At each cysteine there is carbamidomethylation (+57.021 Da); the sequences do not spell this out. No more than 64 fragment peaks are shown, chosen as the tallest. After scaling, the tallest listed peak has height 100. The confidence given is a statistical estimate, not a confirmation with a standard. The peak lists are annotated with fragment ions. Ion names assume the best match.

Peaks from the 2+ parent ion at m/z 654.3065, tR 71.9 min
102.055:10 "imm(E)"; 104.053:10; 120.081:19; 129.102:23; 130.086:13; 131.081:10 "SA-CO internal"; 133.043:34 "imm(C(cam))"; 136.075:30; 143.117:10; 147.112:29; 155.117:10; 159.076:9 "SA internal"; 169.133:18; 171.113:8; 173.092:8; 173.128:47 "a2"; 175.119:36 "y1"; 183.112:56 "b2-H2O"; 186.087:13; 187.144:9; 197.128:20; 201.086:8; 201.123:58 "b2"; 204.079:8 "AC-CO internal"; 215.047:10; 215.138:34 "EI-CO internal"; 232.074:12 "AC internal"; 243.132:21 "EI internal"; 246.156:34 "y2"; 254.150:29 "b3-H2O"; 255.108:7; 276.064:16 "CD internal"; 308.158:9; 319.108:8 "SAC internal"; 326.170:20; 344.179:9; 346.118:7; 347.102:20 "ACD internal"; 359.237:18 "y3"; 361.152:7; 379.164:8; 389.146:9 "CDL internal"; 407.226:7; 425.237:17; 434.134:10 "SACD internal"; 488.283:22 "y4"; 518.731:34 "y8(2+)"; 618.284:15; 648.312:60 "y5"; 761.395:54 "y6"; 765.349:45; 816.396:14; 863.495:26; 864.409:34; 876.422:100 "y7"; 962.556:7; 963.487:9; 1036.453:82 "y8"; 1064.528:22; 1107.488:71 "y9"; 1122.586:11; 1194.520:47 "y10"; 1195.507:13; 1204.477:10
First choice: LSACDLCEIAR
Posterior probability: 99%
Close rivals: none
Formula: C52H90N16O19S2 | Monoisotopic mass: 1306.6010 Da | Intensity explained: 64% | Cleavages seen: 10 of 10 | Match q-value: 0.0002

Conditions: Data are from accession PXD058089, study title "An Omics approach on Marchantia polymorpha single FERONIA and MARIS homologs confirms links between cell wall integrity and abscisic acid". The sample was taken from Marchantia polymorpha. The protease used was trypsin. The measurements used Q Exactive Plus as the mass spectrometer and HCD for fragmentation.